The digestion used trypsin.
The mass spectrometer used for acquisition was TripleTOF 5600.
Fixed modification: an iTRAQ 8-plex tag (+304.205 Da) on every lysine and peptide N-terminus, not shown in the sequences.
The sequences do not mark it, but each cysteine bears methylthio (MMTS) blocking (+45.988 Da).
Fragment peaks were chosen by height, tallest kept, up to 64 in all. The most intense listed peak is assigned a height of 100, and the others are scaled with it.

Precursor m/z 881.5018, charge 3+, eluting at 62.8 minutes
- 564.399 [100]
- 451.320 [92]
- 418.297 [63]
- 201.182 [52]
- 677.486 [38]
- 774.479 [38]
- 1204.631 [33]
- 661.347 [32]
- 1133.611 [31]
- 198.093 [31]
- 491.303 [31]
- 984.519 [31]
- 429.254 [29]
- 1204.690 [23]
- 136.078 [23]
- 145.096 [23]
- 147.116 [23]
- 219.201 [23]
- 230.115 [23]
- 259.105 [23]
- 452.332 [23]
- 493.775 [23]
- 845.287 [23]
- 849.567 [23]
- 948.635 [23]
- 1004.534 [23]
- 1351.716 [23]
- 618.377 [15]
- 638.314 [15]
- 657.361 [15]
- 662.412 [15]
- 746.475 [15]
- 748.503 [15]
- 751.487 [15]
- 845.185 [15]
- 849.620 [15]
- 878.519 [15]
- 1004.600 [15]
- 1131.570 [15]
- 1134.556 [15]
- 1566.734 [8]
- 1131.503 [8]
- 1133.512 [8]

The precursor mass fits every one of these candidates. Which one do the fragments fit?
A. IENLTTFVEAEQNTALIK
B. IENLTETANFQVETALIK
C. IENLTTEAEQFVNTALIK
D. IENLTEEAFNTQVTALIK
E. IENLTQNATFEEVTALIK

D.

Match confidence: very strong
Explained peaks: 230.115 [int. TQ]; 418.297 [b1]; 451.320 [y1]; 564.399 [y2]; 677.486 [y3]; 746.475 [a4]; 774.479 [b4]; 849.567 [y5]; 948.635 [y6]; 1133.611 [b7]; 1204.631 [b8]; 1351.716 [b9]